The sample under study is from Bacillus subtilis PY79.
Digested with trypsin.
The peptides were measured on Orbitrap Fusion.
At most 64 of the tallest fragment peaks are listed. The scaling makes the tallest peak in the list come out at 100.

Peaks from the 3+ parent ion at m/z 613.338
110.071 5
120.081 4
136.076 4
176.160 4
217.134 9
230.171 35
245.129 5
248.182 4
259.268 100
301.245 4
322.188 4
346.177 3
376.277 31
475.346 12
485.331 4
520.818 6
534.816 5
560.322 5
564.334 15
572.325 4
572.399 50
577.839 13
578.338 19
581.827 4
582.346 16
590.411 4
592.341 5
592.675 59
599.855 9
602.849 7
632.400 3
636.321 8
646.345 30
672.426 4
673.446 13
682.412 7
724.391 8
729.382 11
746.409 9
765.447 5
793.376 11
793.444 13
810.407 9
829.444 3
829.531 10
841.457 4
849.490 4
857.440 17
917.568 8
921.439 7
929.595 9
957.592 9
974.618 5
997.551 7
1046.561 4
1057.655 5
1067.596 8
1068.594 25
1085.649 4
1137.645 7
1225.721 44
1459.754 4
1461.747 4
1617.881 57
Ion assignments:
ion	m/z
y3	572.399
intact tag	230.171
y1	376.277
b3	646.345
b5-CH4SO	857.440
y4	673.446
y2	475.346
b4	793.376
b4-CH4SO	729.382
y6	917.568
b5	921.439
imm. F	120.081
int(PFT)	346.177
Proposed peptide: [Acetyl]-MK[TMT6plex]DM[Oxidation]QPFTPVK[TMT6plex]
Estimated confidence: high
PTMs: acetylation on the N-terminus, a TMT 6/10/11-plex tag on K2, oxidation on M4 and a TMT 6/10/11-plex tag on K11 | Calculated monoisotopic mass: 1836.9884 Da | Bonds covered: 7 of 10 | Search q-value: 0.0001 | Source protein: Protein CotJA (cotJA, Q45536)